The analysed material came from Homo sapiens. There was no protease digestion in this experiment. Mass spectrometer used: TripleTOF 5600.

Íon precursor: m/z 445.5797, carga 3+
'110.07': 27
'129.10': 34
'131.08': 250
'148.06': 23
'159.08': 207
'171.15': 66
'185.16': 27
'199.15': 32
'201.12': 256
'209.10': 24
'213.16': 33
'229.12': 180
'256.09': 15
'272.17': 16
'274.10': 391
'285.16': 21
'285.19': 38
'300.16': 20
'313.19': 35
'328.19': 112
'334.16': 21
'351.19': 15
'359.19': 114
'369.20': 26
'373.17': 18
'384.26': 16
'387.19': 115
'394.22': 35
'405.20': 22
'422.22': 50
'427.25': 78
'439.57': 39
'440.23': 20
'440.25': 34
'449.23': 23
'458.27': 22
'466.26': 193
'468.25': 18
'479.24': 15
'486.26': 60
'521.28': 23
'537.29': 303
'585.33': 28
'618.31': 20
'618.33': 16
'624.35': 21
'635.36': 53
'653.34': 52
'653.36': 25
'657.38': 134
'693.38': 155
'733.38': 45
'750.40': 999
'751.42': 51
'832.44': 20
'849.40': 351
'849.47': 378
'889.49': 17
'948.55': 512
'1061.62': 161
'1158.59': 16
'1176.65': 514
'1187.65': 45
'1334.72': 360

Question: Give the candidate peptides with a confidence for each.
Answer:
* SADIVVGGVAHGRP - 0.99

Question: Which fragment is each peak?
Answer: 110.07 (H immonium), 131.08 (a2), 159.08 (b2), 171.15 (int. VV-CO), 185.16 (int. IV-CO), 199.15 (int. VV), 201.12 (int. DI-CO), 209.10 (int. AH), 213.16 (int. IV), 229.12 (int. DI), 256.09 (b3-H2O), 272.17 (y2), 274.10 (b3), 285.16 (int. GGVA), 300.16 (int. ADI), 313.19 (int. VVGG), 328.19 (int. DIV), 351.19 (int. HGR), 359.19 (a4), 387.19 (b4), 439.57 (precursor-H2O(3+)), 449.23 (y4-NH3), 466.26 (y4), 468.25 (b5-H2O), 486.26 (b5), 537.29 (y5), 585.33 (b6), 624.35 (y13(2+)), 693.38 (y7), 733.38 (y8-NH3), 750.40 (y8), 832.44 (y9-NH3), 849.47 (y9), 948.55 (y10), 1061.62 (y11), 1176.65 (y12), 1334.72 (precursor)